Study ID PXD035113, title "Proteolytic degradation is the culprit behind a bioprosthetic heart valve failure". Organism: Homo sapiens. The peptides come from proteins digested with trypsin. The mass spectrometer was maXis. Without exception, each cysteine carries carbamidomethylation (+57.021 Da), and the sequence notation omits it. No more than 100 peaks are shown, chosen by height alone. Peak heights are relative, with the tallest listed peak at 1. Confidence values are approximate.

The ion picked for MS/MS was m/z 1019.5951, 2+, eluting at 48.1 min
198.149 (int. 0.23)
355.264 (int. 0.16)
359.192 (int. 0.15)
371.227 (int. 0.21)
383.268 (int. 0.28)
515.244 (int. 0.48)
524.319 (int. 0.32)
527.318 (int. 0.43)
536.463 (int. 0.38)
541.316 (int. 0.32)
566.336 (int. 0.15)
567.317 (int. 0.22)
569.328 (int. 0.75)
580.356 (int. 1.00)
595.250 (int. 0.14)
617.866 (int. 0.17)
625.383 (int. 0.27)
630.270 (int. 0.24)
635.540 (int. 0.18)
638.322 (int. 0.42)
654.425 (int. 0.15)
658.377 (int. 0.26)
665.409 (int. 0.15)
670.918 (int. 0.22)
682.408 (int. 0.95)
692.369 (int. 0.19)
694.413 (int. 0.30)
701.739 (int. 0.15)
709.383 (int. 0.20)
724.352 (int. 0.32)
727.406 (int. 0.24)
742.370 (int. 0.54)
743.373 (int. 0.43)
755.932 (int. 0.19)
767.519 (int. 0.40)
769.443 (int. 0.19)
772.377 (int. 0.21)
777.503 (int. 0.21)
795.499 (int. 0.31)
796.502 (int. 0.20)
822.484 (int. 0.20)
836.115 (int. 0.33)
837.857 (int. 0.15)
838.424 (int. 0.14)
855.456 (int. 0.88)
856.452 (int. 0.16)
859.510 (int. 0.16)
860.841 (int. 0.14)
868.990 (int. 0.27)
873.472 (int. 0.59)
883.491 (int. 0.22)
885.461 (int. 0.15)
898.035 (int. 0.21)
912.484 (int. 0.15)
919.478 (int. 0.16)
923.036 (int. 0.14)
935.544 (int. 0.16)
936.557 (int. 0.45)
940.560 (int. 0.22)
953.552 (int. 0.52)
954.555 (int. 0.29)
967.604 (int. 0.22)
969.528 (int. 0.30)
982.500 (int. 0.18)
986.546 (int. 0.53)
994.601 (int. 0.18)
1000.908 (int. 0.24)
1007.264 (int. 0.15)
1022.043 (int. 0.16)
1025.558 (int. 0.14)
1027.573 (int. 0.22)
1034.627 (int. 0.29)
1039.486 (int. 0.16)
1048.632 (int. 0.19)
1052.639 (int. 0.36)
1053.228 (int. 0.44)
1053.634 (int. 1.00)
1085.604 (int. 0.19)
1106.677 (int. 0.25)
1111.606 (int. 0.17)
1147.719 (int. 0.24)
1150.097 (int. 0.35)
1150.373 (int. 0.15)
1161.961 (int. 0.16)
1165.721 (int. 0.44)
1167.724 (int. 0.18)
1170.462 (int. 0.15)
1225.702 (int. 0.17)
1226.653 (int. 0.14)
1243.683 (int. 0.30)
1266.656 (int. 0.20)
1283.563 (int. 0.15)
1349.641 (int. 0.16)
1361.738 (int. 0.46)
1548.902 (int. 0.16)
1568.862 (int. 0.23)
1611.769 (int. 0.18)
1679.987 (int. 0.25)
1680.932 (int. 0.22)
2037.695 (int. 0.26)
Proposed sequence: GLLVGEILSAVLSQEGINIL
Assignment confidence: probable, 90%
Modified residues: none
Formula: C92H160N22O29
Calculated monoisotopic mass: 2037.1722 Da
Mass error: +1.7 ppm
Matched intensity: 31%
Cleavages seen: 9 of 19
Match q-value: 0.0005
From protein: Complement C5 (C5, P01031)
Location: 981-1000
Species: Homo sapiens
Order not fixed by the main ion series: G1-V4, G5-E6, S9-A10, S13-Q14, E15-I17, N18-L20
Explained peaks:
int(LSAV)	371.227
b4	383.268
b6	569.328
y6	658.377
b7	682.408
b8	795.499
b8 isotope	796.502
y8-H2O	855.456
y8-H2O isotope	856.452
y8	873.472
b10-H2O	935.544
b10	953.552
b10 isotope	954.555
y9-NH3	969.528
y9	986.546
b11-H2O	1034.627
b11	1052.639
y10	1085.604
b12-H2O	1147.719
b12	1165.721
y12-H2O	1225.702
y12-NH3	1226.653
y12	1243.683
b17	1679.987